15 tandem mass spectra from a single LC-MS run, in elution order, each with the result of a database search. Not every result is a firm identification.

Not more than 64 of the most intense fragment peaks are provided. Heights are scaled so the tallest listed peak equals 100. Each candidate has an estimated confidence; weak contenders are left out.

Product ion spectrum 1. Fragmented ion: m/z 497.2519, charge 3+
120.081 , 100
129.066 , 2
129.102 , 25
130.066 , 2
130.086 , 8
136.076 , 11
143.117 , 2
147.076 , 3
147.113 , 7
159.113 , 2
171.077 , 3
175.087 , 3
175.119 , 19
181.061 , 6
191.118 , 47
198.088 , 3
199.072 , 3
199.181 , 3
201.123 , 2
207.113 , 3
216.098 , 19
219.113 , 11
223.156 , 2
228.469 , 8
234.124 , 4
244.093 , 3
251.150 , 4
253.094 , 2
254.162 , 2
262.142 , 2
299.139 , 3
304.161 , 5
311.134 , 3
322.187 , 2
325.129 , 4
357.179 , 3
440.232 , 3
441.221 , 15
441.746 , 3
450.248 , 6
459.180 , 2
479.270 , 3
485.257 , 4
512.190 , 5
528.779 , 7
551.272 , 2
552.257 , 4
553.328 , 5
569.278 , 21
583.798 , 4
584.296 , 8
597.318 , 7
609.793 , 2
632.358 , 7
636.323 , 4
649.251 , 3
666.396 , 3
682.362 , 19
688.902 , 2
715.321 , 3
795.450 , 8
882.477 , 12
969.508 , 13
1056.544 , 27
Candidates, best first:
- AFSQSSSLIQHER | 85%
- something unlisted | 15%
Precursor error: +1.2 ppm | Cleavages seen: 10 of 12 | Observed mass: 1488.734 Da | Stretches of unproven order: A1-F2, S3-Q4
Annotated peaks:
120.081,immonium F
175.119,y1
191.118,a2
198.088,SQ-18 internal
201.123,SL internal
216.098,SQ internal
219.113,b2
304.161,y2
441.221,y3
441.746,y7^2+
485.257,y8^2+
528.779,y9^2+
551.272,y4-18
552.257,y4-17
569.278,y4
583.798,y10-18^2+
584.296,y10-17^2+
636.323,y11^2+
682.362,y5
795.450,y6
882.477,y7
969.508,y8
1056.544,y9

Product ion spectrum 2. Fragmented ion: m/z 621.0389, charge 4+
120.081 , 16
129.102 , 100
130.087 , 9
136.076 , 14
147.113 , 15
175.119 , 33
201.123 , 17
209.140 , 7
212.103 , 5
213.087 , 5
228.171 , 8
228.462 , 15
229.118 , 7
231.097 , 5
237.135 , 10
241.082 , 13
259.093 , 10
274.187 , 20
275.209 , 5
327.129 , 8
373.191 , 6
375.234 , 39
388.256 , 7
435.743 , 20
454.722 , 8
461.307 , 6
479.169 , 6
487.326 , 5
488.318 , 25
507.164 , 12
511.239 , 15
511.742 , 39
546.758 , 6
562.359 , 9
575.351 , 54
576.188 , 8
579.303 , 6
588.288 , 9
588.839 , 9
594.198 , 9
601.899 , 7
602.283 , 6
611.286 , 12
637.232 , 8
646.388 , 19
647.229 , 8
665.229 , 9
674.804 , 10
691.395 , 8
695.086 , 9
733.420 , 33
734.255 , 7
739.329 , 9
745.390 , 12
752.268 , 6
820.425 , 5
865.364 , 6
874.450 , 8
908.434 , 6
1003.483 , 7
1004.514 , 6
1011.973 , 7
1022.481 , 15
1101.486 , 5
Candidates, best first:
- HRQPPEYNPNDEEEEEVQLK picked at isotope +1 | 90%
Cleavages seen: 9 of 19 | From protein: Histone-lysine N-methyltransferase 2A (KMT2A, Q03164) | Observed mass: 2480.126 Da (M+1 peak) | Stretches of unproven order: H1-E6, P9-D11, Q18-L19
Annotated peaks:
129.102,y1-18
130.087,y1-17
136.076,immonium Y
147.113,y1
373.191,b6^2+
388.256,y3
454.722,b7^2+
487.326,y4
511.742,b8^2+
674.804,b11^2+
739.329,b12^2+
874.450,y7
908.434,b7
1003.483,y8
1022.481,b8

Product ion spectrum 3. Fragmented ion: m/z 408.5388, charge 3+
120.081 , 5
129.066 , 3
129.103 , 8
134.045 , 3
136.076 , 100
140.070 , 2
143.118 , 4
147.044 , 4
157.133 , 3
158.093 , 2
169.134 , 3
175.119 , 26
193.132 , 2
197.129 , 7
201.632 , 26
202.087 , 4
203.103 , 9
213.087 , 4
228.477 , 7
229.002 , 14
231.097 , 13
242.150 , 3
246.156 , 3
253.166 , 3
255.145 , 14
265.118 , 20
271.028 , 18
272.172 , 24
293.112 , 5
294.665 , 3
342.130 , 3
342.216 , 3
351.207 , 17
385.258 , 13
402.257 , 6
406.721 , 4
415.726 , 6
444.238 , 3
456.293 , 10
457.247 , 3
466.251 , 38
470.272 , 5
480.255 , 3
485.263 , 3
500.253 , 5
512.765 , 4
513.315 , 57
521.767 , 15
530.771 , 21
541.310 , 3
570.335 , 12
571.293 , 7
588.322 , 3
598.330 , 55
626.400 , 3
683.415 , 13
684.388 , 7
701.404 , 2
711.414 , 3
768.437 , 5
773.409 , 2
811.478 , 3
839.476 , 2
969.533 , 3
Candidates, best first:
- YETELADARR | 99%
Precursor error: +0.3 ppm | Cleavages seen: 7 of 9 | From protein: Lamin-B1 (LMNB1, P20700) | Observed mass: 1222.595 Da | Peptide ends: one end was not made by the enzyme | Stretches of unproven order: A6-D7, A8-R9
Annotated peaks:
136.076,immonium Y
158.093,y1-17
175.119,y1
201.632,y3^2+
203.103,ET-28 internal
213.087,ET-18 internal
231.097,ET internal
265.118,a2
293.112,b2
294.665,y5^2+
351.207,y6^2+
402.257,y3
406.721,y7-18^2+
415.726,y7^2+
457.247,y8-18^2+
466.251,y8^2+
500.253,y4-17
521.767,y9-18^2+
530.771,y9^2+
571.293,y5-17
588.322,y5
701.404,y6

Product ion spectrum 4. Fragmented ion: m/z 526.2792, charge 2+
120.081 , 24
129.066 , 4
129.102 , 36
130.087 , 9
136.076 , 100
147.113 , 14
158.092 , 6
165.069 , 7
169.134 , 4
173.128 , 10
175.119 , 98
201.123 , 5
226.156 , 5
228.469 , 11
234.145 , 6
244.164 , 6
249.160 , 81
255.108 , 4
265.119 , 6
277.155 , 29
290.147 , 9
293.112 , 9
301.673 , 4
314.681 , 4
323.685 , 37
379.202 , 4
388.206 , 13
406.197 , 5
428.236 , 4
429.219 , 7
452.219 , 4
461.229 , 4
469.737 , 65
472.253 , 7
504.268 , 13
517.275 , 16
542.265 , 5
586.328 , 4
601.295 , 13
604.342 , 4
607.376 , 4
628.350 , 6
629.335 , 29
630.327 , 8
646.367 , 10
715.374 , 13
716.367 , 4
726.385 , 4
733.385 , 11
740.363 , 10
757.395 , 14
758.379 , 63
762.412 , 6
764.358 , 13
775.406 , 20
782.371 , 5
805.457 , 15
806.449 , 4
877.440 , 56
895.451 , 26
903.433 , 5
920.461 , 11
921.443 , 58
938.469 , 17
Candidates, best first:
- IYETVRDR | 98%
Precursor error: -1.9 ppm | Cleavages seen: 5 of 7 | From protein: Mitochondrial dicarboxylate carrier (SLC25A10, Q9UBX3) | Observed mass: 1050.544 Da | Peptide ends: one end was not made by the enzyme | Stretches of unproven order: T4-R6
Annotated peaks:
136.076,immonium Y
158.092,y1-17
173.128,TV-28 internal
175.119,y1
201.123,TV internal
249.160,a2
265.119,YE-28 internal
277.155,b2
290.147,y2
293.112,YE internal
314.681,y5-18^2+
323.685,y5^2+
379.202,y6-18^2+
388.206,y6^2+
406.197,b3
428.236,y3-18
429.219,y3-17
461.229,y7-17^2+
469.737,y7^2+
472.253,TVRD internal
517.275,p-18^2+
628.350,y5-18
629.335,y5-17
646.367,y5
757.395,y6-18
758.379,y6-17
762.412,b6
775.406,y6
877.440,b7
920.461,y7-18
921.443,y7-17
938.469,y7

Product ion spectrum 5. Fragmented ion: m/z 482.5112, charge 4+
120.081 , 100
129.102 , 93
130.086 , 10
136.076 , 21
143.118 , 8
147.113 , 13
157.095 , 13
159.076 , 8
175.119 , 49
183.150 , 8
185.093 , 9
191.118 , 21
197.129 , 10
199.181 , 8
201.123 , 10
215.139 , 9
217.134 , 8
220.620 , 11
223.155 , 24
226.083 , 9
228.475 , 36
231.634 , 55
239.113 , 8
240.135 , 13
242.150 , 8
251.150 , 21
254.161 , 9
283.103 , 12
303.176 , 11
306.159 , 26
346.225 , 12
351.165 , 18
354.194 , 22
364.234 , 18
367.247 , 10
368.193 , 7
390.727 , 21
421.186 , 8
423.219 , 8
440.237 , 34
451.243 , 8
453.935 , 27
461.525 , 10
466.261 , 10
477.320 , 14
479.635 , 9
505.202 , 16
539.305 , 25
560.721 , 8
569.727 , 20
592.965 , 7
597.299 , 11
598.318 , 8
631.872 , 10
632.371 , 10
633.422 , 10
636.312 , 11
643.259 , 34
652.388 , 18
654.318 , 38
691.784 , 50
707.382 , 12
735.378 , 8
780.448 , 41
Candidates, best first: no peptide assigned
Observed mass: 1926.016 Da

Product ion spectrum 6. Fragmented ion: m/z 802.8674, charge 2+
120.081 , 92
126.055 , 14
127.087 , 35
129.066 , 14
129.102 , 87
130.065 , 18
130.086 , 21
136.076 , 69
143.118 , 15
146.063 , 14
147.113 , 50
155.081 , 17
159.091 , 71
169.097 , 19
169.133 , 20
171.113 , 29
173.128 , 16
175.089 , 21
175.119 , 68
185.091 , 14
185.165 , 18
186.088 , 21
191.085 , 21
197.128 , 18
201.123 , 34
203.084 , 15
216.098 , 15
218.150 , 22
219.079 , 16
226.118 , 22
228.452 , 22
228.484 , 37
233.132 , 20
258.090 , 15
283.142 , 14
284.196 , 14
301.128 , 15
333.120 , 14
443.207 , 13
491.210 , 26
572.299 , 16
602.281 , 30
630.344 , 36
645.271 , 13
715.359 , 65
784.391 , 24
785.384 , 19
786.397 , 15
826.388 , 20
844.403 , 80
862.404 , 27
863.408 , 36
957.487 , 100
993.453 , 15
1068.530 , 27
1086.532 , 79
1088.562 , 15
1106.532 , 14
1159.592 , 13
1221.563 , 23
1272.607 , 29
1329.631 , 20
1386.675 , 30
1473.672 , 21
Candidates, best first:
- MSGGWELELN[Ammonia-loss]GTEAK | 70%
- something unlisted | 30%
Observed mass: 1603.720 Da
Annotated peaks:
129.102,y1-18
130.086,y1-17
147.113,y1
159.091,immonium W
191.085,a2
201.123,y2-17
218.150,y2
219.079,b2
258.090,b3-18
301.128,GGW internal
333.120,b4
602.281,y6
715.359,y7
826.388,y8-18
844.403,y8
957.487,y9
1068.530,y10-18
1086.532,y10
1272.607,y11
1329.631,y12
1473.672,y14

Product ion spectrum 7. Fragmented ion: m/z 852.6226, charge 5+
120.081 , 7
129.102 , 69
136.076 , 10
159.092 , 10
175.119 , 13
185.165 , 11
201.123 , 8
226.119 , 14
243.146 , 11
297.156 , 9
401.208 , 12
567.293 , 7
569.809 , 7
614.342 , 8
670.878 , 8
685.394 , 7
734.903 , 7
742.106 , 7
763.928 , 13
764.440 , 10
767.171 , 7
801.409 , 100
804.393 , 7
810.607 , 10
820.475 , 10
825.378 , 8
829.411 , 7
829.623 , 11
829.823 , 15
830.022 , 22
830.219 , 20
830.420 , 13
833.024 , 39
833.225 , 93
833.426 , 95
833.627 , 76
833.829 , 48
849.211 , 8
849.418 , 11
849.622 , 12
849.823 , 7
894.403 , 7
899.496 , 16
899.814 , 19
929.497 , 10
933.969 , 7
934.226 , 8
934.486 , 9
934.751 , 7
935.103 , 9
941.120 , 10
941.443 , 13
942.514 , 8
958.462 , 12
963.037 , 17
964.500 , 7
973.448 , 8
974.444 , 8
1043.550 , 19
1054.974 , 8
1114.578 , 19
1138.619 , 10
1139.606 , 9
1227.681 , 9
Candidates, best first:
- LSTQHEES[Phospho]ADEQKGSEAEGLKGDIISVIIANKPEASLER | 50%
- LSTQHEESADEQKGS[Phospho]EAEGLKGDIISVIIANKPEASLER | 25%
- something unlisted | 25%
Observed mass: 4258.077 Da
Annotated peaks under the best match:
175.119,y1
201.123,b2
401.208,y7^2+
567.293,b5
614.342,y11^2+
670.878,y12^2+
763.928,y14^2+
801.409,y7
820.475,y15^2+
825.378,b7
833.024,p-98^5+
833.225,p-98^5+ isotope
833.426,p-98^5+ 2nd isotope
833.627,p-98^5+ 3rd isotope
849.211,p-17^5+
849.418,p-17^5+ isotope
849.622,p-17^5+ 2nd isotope
849.823,p-17^5+ 3rd isotope
894.403,b8-98
899.496,y26^3+
929.497,y8
963.037,y18^2+
1043.550,y9
1054.974,b20-98^2+
1114.578,y10
1227.681,y11

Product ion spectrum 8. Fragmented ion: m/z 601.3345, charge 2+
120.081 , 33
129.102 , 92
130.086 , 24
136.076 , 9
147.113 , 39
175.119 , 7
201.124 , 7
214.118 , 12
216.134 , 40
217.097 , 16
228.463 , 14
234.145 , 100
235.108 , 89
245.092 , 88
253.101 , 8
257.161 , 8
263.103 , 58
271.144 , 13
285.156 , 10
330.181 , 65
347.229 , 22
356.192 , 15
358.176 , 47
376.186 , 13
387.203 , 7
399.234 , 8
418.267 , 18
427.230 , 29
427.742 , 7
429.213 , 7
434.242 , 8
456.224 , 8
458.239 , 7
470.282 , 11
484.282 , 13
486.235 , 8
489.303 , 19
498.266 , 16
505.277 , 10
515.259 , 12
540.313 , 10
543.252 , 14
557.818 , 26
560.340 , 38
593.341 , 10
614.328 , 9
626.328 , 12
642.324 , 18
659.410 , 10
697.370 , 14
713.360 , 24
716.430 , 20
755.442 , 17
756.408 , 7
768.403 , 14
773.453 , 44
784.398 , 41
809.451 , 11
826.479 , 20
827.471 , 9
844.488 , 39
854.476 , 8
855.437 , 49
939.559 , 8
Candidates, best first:
- D[Dehydrated]FLAGGVAAAISK | 65%
- something unlisted | 35%
Observed mass: 1200.654 Da
Annotated peaks:
120.081,immonium F
129.102,y1-18
130.086,y1-17
147.113,y1
201.124,IS internal
214.118,GGV internal
216.134,y2-18
217.097,a2
234.145,y2
245.092,b2
285.156,AGGV internal
330.181,a3
347.229,y3
358.176,b3
418.267,y4
429.213,b4
458.239,a5
470.282,y11-18^2+
486.235,b5
489.303,y5
515.259,a6
543.252,b6
560.340,y6
614.328,a7
642.324,b7
659.410,y7
713.360,b8
716.430,y8
755.442,y9-18
756.408,a9
773.453,y9
784.398,b9
826.479,y10-18
844.488,y10
855.437,b10
939.559,y11-18

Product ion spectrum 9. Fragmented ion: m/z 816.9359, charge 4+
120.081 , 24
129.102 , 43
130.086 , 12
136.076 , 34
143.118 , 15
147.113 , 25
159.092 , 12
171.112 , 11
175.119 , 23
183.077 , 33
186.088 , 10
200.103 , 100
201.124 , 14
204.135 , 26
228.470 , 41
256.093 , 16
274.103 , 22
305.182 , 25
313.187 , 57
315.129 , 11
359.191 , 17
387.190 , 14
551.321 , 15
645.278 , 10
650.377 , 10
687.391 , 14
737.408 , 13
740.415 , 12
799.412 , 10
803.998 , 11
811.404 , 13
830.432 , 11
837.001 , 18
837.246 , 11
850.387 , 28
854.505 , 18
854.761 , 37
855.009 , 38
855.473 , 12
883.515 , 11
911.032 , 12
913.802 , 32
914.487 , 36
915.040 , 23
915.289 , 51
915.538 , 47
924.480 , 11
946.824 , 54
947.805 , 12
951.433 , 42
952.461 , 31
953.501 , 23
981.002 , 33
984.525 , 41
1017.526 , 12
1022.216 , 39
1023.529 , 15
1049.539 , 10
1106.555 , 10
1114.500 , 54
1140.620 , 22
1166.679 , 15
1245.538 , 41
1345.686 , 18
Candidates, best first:
- AQLIVGWRELHGPFSQVEDLERVEGITGK picked at isotope +1 | 90%
Cleavages seen: 12 of 28 | From protein: Kinesin-like protein KIF22 (KIF22, Q14807) | Observed mass: 3263.714 Da (M+1 peak) | Stretches of unproven order: A1-Q2, G6-L10, G12-F14, S15-V17, E18-D19, L20-I26
Annotated peaks:
120.081,immonium F
129.102,y1-18
130.086,y1-17
147.113,y1
159.092,immonium W
183.077,b2-17
200.103,b2
201.124,y4-17^2+
204.135,y2
305.182,y3
313.187,b3
551.321,y10^2+
830.432,y15^2+
913.802,y24^3+
946.824,y25^3+
981.002,y18^2+
984.525,y26^3+
1022.216,y27^3+
1049.539,y19^2+
1166.679,b10
1345.686,y12

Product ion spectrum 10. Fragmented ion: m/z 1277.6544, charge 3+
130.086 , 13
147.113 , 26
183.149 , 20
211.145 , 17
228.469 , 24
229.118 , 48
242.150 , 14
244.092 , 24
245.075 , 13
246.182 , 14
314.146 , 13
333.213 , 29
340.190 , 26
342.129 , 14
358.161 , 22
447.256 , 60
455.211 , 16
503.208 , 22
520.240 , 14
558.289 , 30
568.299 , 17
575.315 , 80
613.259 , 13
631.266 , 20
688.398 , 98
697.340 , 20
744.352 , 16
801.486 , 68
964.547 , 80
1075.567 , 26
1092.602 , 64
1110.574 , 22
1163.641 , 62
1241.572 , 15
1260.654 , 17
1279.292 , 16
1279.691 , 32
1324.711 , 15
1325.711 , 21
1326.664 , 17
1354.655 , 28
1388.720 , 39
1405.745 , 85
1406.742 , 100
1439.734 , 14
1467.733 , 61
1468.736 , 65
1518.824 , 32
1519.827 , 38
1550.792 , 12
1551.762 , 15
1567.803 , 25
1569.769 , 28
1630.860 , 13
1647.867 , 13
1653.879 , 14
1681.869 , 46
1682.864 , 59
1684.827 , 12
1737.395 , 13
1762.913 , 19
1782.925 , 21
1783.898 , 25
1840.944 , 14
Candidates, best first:
- IDEPLEGSEDRIITITGTQDQ[Deamidated]IQNAQYLLQNSVK | 45%
- IDEPLEGSEDRIITITGTQDQIQNAQYLLQNSVK picked at isotope +1 | 25%
- IDEPLEGSEDRIITITGTQDQIQN[Deamidated]AQYLLQNSVK | 10%
- IDEPLEGSEDRIITITGTQ[Deamidated]DQIQNAQYLLQNSVK | 5%
From protein: Heterogeneous nuclear ribonucleoprotein K (HNRNPK, P61978) | Observed mass: 3829.941 Da
Annotated peaks under the best match:
130.086,y1-17
147.113,y1
183.149,PL-28 internal
211.145,PL internal
229.118,b2
242.150,IQ internal
244.092,QD internal
245.075,DE internal
246.182,y2
314.146,QNA internal
333.213,y3
340.190,EPL internal
342.129,DEP internal
358.161,b3
447.256,y4
455.211,b4
558.289,y5-17
568.299,b5
575.315,y5
688.398,y6
697.340,b6
801.486,y7
964.547,y8
1092.602,y9
1163.641,y10
1241.572,b11
1260.654,y11-17
1354.655,b12
1388.720,y12-17
1405.745,y12
1406.742,y12 isotope
1439.734,a13
1467.733,b13
1468.736,b13 isotope
1518.824,y13
1519.827,y13 isotope
1551.762,b14-17
1567.803,y28^2+
1630.860,y14-17
1647.867,y14
1653.879,a15
1681.869,b15
1682.864,b15 isotope
1737.395,y31^2+
1762.913,y15
1782.925,b16

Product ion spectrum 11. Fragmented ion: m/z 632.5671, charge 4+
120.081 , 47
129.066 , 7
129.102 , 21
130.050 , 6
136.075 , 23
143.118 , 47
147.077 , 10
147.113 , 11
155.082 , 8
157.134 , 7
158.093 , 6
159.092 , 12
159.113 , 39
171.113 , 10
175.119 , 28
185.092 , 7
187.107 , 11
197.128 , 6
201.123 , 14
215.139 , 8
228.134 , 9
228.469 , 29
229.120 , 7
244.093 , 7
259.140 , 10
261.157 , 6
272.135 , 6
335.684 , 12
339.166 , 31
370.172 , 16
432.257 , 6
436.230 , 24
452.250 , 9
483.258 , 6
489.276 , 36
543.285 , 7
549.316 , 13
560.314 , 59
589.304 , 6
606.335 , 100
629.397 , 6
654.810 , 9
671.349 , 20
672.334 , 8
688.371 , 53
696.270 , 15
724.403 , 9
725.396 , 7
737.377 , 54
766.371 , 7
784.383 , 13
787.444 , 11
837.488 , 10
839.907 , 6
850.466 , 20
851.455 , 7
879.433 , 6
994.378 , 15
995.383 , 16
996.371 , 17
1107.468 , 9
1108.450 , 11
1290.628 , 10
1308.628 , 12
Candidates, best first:
- SVDQLEKEIELPSGQLMGLFNR, carrying an aluminium ion in place of three protons (+23.958 Da) at an undetermined site | 40%
- something unlisted | 60%
Observed mass: 2526.239 Da
Annotated peaks:
120.081,immonium F
158.093,y1-17
159.113,a2
175.119,y1
187.107,b2
272.135,y2-17
370.172,PSGQ internal
436.230,y3
483.258,PSGQL internal
543.285,b5
549.316,y4
589.304,y5-17
606.335,y5
654.810,b11^2+
696.270,b6
737.377,y6
766.371,b14-18^2+
850.466,y7
1290.628,b11-18
1308.628,b11

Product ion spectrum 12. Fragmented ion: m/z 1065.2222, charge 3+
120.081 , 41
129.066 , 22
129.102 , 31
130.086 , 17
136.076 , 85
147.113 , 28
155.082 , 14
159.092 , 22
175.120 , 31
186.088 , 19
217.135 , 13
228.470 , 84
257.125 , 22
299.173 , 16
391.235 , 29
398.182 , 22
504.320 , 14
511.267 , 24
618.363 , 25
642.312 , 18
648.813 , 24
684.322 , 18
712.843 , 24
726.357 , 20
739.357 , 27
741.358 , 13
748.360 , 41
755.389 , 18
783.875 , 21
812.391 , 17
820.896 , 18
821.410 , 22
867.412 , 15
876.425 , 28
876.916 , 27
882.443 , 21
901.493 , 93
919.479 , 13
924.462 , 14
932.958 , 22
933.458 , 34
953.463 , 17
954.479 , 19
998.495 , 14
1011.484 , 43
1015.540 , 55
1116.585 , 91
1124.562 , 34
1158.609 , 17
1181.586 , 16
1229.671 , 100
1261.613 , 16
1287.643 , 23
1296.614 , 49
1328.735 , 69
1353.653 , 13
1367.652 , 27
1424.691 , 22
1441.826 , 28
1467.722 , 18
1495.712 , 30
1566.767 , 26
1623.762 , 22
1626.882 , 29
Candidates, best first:
- GPSGAERGGLELGDAGAAGQLVLTNPWNIMIK picked at isotope +1 | 99%
Cleavages seen: 21 of 31 | From protein: Deoxynucleotidyltransferase terminal-interacting protein 1 (DNTTIP1, Q9H147) | Observed mass: 3192.645 Da (M+1 peak) | Stretches of unproven order: G1-P2, S3-L10, P26-W27, M30-I31
Annotated peaks:
129.066,GA internal
129.102,y1-18
130.086,y1-17
147.113,y1
155.082,b2
159.092,immonium W
186.088,GQ internal
257.125,AGQ internal
299.173,GQL internal
391.235,y3
398.182,NPW internal
504.320,y4
511.267,PWNI internal
618.363,y5
648.813,b14^2+
684.322,b15^2+
712.843,b16^2+
739.357,b17-18^2+
748.360,b17^2+
755.389,PWNIMI internal
783.875,b18^2+
812.391,b19^2+
867.412,b20-18^2+
876.425,b20^2+
882.443,b10
901.493,y7
932.958,b21^2+
933.458,b21^2+ isotope
1011.484,b11
1015.540,y8
1116.585,y9
1124.562,b12
1181.586,b13
1229.671,y10
1296.614,b14
1328.735,y11
1367.652,b15
1424.691,b16
1441.826,y12
1467.722,a17
1495.712,b17
1566.767,b18
1623.762,b19
1626.882,y14

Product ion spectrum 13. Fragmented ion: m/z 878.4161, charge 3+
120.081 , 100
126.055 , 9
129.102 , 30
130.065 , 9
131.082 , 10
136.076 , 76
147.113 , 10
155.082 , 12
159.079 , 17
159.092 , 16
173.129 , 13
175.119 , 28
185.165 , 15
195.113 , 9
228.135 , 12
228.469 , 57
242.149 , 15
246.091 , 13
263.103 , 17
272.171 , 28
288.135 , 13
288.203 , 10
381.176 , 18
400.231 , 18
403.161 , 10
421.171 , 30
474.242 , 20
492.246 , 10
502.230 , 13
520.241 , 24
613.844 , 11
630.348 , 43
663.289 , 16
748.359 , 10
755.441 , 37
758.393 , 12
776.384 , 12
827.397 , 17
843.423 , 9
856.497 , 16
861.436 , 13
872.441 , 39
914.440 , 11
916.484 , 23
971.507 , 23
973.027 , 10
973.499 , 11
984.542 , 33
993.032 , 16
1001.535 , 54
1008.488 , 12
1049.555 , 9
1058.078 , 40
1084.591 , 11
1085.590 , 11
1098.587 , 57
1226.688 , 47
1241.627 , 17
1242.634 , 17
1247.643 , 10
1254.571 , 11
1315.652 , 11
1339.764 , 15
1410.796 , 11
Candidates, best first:
- MNSTPSGEWFTFYLVNQGVCVPR picked at isotope +1 | 90%
Cleavages seen: 10 of 22 | From protein: Aspartate beta-hydroxylase domain-containing protein 2 (ASPHD2, Q6ICH7) | Observed mass: 2632.226 Da (M+1 peak) | Stretches of unproven order: M1-N2, S3-F12, G18-V19, C20-V21
Annotated peaks:
120.081,immonium F
136.076,immonium Y
159.092,immonium W
175.119,y1
246.091,b2
272.171,y2
474.242,y4
630.348,y6
758.393,y7
872.441,y8
971.507,y9
1084.591,y10
1085.590,y10 isotope
1247.643,y11

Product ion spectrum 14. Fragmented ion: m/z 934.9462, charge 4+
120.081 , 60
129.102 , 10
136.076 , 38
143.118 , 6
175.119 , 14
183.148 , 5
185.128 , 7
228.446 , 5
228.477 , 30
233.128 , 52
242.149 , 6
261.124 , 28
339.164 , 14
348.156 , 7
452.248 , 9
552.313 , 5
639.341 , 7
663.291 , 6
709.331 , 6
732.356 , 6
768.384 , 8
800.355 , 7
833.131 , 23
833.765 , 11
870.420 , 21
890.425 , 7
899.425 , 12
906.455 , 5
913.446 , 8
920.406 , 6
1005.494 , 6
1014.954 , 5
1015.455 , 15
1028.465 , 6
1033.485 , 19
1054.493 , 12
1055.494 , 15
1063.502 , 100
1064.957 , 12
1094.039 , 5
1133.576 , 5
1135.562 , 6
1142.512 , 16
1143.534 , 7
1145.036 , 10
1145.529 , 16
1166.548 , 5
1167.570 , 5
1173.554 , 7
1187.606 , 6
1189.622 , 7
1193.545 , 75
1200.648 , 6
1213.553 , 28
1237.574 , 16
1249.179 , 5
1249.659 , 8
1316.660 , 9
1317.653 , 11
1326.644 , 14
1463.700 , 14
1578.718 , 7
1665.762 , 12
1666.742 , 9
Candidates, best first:
- IALQEEADYFGIPYPYSLSDHLANEMETYSLR picked at isotope +1 | 99%
Cleavages seen: 19 of 31 | From protein: BTB/POZ domain-containing protein KCTD18 (KCTD18, Q6PI47) | Observed mass: 3735.756 Da (M+1 peak) | Stretches of unproven order: I1-A2, L3-D8, F10-G11, Y16-L18, T28-L31
Annotated peaks:
120.081,immonium F
136.076,immonium Y
175.119,y1
185.128,b2
233.128,PY-28 internal
242.149,LQ internal
261.124,PY internal
348.156,PYS internal
639.341,y5
709.331,y18^3+
732.356,y12^2+
768.384,y6
870.420,b8
899.425,y7
1005.494,a9
1014.954,y17^2+
1015.455,b9-18
1028.465,y8
1033.485,b9
1054.493,y18-18^2+
1063.502,y18^2+
1142.512,y9
1145.036,y19^2+
1145.529,y19^2+ isotope
1193.545,y20^2+
1213.553,y10
1237.574,b11
1326.644,y11
1463.700,y12
1578.718,y13
1665.762,y14

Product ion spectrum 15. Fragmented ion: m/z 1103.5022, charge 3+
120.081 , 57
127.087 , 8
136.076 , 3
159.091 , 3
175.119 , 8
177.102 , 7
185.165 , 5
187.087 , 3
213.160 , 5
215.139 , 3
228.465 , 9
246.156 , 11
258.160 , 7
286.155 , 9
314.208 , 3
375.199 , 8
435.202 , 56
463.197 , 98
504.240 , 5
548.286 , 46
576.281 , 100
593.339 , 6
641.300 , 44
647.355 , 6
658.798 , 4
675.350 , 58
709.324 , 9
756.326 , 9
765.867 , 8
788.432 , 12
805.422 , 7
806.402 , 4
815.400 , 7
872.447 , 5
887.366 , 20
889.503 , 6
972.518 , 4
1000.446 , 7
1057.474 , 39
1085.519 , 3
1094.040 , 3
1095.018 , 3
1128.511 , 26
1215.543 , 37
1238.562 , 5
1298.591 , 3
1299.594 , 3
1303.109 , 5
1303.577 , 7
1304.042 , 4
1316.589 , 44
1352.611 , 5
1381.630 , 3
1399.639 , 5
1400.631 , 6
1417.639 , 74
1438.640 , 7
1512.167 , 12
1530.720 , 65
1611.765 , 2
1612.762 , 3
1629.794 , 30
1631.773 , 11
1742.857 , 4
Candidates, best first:
- VWFGDVEAETMYRCGES[Dehydrated]M[Oxidation]LCVVPDISAFR | 10%
- VWFGDVEAET[Dehydrated]MYRCGESM[Oxidation]LCVVPDISAFR | 10%
- VWFGDVEAETMYRCGE[Dehydrated]SM[Oxidation]LCVVPDISAFR | 5%
- VWFGDVEAE[Dehydrated]TMYRCGESM[Oxidation]LCVVPDISAFR | 5%
- something unlisted | 70%
Observed mass: 3307.485 Da
Annotated peaks under the best match:
120.081,immonium F
136.076,immonium Y
159.091,immonium W
175.119,y1
258.160,a2
286.155,b2
593.339,y5
805.422,y7
1238.562,y22^2+
1352.611,y24^2+
1438.640,y26^2+
1512.167,y27^2+

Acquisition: Source species: Homo sapiens. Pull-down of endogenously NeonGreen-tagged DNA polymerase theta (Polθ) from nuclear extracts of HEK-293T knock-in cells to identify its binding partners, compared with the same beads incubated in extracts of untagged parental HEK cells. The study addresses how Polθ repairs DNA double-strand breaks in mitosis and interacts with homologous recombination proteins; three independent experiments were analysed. Conditions of this sample: strain: HEK-293T; material: nuclear extract; extract: mNeonGreen-Trap immunoprecipitation. Protein cleavage by trypsin. Setup: Orbitrap Exploris 480, HCD.